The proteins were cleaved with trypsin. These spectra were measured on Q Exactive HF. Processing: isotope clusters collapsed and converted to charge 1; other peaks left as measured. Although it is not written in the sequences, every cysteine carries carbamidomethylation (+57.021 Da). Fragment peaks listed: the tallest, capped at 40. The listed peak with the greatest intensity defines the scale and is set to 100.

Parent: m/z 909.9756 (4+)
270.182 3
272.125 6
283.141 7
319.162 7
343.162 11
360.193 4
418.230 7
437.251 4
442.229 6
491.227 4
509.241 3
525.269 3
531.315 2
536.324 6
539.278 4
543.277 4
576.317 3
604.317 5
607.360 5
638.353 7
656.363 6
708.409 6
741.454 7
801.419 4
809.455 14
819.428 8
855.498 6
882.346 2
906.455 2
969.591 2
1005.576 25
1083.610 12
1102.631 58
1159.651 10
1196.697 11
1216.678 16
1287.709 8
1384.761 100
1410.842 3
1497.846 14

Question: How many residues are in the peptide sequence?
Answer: 36 residues.

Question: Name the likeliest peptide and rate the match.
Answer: {"DVGAVTLYSTTGEDQYGLVGILPAGGPPVTTAVYVR": 0.99}

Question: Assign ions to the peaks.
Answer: 1384.761: y14, 1102.631: y10, 1005.576: y9, 1216.678: y12, 809.455: y7, 1497.846: y15, 343.162: b4, 1159.651: y11, 819.428: b8, 1287.709: y13, 638.353: b7-18, 283.141: int(PAGG), 708.409: y6, 442.229: b5, 272.125: b3, 536.324: y4, 656.363: b7, 607.360: y5, 543.277: b6, 437.251: y3, 801.419: b8-18, 525.269: b6-18, 270.182: int(GLV), 906.455: b9

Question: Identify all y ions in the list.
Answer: y3, y4, y5, y6, y7, y9, y10, y11, y12, y13, y14 and y15.

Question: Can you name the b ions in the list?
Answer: b3, b4, b5, b6, b7, b8 and b9.

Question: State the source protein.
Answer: APP protein (app, Q50JB7), residues 116 to 151.